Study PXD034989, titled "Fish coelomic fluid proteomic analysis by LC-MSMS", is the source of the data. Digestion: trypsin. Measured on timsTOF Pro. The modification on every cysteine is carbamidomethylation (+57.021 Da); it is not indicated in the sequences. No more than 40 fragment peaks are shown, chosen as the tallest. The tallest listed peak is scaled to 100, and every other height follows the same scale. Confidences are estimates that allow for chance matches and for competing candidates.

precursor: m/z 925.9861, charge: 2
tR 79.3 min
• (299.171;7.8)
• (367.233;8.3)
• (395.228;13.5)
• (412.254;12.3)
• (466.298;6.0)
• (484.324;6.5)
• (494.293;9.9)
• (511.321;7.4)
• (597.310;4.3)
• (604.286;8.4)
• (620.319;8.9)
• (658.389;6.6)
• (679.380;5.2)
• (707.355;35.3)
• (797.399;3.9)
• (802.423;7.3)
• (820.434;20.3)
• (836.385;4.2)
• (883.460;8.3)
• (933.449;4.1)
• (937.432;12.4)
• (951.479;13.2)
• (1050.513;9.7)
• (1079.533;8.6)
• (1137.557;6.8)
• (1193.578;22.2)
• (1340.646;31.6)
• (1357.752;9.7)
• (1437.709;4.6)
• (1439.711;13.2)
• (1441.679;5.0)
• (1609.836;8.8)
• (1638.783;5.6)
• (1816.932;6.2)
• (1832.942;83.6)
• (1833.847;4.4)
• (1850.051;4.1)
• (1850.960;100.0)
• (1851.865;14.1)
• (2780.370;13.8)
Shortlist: {"QLGIVFNQMISDSAVTK": "50%", "QLGLVFNQMISDSAVTK": "50%"}
Mass alone cannot separate the I and L versions.
Measured neutral mass: 1849.958 Da
Labelled peaks, assuming the first: 1850.960 = p | 707.355 = y(7) | 1340.646 = y(12) | 1193.578 = y(11) | 820.434 = y(8) | 395.228 = b(4)-NH3 | 1439.711 = y(13) | 951.479 = y(9) | 412.254 = b(4) | 494.293 = b(5)-NH3 | 620.319 = y(6) | 1079.533 = y(10) | 883.460 = b(8)-NH3 | 299.171 = b(3) | 511.321 = b(5) | 802.423 = y(8)-H2O | 658.389 = b(6)
Likely co-fragmented peptide: VLLDSWSLTESSVVCR, charge 2, m/z 925.97; its peaks: 836.385 = y(7) | 937.432 = y(8) | 1050.513 = y(9) | 1137.557 = y(10) | 1638.783 = y(14)